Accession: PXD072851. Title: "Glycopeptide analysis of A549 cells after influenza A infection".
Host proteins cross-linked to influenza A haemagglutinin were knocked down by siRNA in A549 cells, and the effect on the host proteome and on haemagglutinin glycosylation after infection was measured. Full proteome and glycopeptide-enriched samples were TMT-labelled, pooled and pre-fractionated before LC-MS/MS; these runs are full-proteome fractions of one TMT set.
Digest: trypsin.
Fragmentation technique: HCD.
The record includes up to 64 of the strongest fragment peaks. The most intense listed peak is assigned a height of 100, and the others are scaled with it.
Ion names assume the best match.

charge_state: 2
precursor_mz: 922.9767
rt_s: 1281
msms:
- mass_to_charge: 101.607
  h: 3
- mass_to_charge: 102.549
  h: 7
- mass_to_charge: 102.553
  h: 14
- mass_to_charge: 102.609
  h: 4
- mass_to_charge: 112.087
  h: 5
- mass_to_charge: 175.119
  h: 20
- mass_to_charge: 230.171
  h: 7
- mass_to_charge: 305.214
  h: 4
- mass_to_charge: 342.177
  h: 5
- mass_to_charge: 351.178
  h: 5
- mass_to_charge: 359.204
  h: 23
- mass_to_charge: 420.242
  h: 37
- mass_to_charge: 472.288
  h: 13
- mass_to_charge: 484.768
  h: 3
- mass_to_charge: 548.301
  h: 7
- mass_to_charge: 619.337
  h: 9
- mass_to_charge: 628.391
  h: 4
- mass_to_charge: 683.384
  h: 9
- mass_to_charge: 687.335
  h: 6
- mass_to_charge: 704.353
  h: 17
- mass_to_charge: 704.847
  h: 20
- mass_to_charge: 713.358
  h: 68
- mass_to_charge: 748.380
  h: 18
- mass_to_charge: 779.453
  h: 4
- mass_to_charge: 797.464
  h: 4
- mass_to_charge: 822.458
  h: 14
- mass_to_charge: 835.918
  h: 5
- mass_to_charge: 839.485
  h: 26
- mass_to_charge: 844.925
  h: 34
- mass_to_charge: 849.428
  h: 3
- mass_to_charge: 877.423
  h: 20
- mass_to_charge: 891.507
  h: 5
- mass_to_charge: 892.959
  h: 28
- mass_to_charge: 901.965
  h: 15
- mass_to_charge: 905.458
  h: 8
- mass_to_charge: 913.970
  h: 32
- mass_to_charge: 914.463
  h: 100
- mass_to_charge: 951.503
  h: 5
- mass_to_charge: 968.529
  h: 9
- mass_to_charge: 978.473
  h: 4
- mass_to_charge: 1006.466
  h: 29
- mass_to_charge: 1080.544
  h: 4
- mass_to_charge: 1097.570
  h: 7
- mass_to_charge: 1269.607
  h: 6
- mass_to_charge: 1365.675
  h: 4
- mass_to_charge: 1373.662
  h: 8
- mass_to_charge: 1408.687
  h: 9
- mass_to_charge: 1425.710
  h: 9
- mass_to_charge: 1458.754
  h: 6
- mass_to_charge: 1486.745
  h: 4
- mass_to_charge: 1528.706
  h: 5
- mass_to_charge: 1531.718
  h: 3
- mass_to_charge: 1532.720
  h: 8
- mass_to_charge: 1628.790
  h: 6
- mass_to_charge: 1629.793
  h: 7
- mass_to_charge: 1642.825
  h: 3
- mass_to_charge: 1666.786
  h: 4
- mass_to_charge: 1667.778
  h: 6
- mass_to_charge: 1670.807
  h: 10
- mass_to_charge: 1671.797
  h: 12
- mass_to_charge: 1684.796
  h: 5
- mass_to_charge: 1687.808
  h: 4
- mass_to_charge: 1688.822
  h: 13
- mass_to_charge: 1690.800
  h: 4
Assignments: {"imm R-NH3": 112.087, "y1": 175.119, "tag ion": 305.214, "y3-NH3": 342.177, "y3": 359.204, "b1": 420.242, "y4": 472.288, "y8^2+": 484.768, "b2": 548.301, "b3": 619.337, "y5": 628.391, "b9^2+": 687.335, "y12-H2O^2+": 704.353, "y12-NH3^2+": 704.847, "y12^2+": 713.358, "b4": 748.380, "y7-NH3": 822.458, "b12^2+": 835.918, "y7": 839.485, "a5": 849.428, "b5": 877.423, "p-H2O^2+": 913.970, "p-NH3^2+": 914.463, "y8-NH3": 951.503, "y8": 968.529, "a6": 978.473, "b6": 1006.466, "y9-NH3": 1080.544, "y9": 1097.570, "b9": 1373.662, "y12-NH3": 1408.687, "y12": 1425.710, "a10": 1458.754, "b10": 1486.745}
Peptide call: (tmtpro)-DQAEEEPNRIPSR
Confidence in the match: near certain, 99%
Not ruled out: none found
Chemical formula: C70[13C]7H126N22[15N]2O28
Explained intensity: 69%
Bonds covered: 10 of 12
Protein match: Mediator of DNA damage checkpoint protein 1 (MDC1, Q14676)
Observed mass: 1843.939 Da
Residues whose order the peaks leave open: P7-N8, P11-S12